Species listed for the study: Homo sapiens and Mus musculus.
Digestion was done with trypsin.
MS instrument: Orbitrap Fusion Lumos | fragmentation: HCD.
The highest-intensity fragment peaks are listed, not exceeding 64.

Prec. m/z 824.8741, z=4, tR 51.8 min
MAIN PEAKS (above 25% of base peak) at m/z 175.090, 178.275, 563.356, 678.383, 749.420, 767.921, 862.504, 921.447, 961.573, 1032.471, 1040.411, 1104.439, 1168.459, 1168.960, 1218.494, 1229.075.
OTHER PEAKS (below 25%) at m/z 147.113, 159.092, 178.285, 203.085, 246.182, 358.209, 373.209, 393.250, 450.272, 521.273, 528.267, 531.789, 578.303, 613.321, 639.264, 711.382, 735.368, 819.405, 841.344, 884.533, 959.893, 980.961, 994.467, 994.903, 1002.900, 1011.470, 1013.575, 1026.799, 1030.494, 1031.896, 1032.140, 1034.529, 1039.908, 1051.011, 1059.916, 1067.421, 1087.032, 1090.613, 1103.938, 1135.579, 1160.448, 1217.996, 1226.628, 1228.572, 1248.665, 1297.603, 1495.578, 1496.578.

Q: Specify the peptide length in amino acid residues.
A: The peptide is 27 residues long.

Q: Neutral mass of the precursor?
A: By the relation M = (m/z − 1.00728) × 4, M is 3295.467 Da.

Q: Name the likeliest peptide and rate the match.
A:
1. AMNNSWHPEC[Carbamidomethyl]FRC[Carbamidomethyl]DLC[Carbamidomethyl]QEVLADIGFVK	0.99

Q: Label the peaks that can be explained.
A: 862.50 y8, 1168.96 b18++ isotope, 749.42 y7, 175.09 a2, 1168.46 b18++, 563.36 y5, 1229.08 y20++ isotope, 961.57 y9, 678.38 y6, 1218.49 b19++ isotope, 1104.44 b17++ isotope, 1040.41 b16++ isotope, 450.27 y4, 841.34 b7, 1103.94 b17++, 1039.91 b16++, 203.09 b2, 147.11 y1, 1090.61 y10, 1218.00 b19++, 159.09 Imm-W, 1228.57 y20++, 959.89 b15++, 393.25 y3, 246.18 y2, 1032.14 y25+++

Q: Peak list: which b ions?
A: b2, b7, b15, b16, b17, b18 and b19.

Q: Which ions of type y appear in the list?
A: y1, y2, y3, y4, y5, y6, y7, y8, y9, y10, y20 and y25.

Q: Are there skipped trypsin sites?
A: After R12; 1 in total.